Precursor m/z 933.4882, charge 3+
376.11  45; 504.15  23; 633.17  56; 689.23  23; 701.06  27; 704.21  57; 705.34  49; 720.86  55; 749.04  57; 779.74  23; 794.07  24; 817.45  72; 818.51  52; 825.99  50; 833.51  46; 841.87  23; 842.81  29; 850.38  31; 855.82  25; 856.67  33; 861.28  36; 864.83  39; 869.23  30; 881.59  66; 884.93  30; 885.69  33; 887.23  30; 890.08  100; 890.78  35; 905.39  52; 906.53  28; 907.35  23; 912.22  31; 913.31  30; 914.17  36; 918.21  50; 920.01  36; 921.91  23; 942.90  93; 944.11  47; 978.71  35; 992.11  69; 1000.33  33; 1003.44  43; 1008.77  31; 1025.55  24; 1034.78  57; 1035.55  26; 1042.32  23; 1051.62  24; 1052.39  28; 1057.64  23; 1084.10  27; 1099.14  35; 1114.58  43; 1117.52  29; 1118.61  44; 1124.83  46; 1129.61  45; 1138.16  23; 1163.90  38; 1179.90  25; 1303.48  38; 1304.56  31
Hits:
1) [+229.1629]-LT[+79.9663]PPESQSPLHWLADLAEQK[+229.1629] (35%)
2) [+229.1629]-LTPPES[+79.9663]QSPLHWLADLAEQK[+229.1629] (35%)
3) [+229.1629]-LTPPESQS[+79.9663]PLHWLADLAEQK[+229.1629] (30%)
The peaks do not settle the modification site.
Protein: Probable JmjC domain-containing histone demethylation protein 2C (JMJD1C, Q15652) | Organism: Homo sapiens
Labelled peaks (best match):
376.11,y1
504.15,y2
633.17,y3
704.21,y4
817.45,y5
1003.44,y7
869.23,y13^2+
1138.16,y18^2+
749.04,b11^2+
841.87,b12^2+
1051.62,b8-98
884.93,b14-98^2+
1099.14,b18-98^2+

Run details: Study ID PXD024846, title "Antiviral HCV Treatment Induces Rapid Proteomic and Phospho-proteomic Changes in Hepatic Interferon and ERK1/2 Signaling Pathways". Sample source (organism): Homo sapiens. Experimental condition: material: liver biopsy; clinical group: chronic hepatitis C virus infection; treatment: before and after direct-acting antiviral therapy mixed in TMT plex. The instrument used was Orbitrap Fusion. The fragment scans are low resolution (about ±0.5 m/z).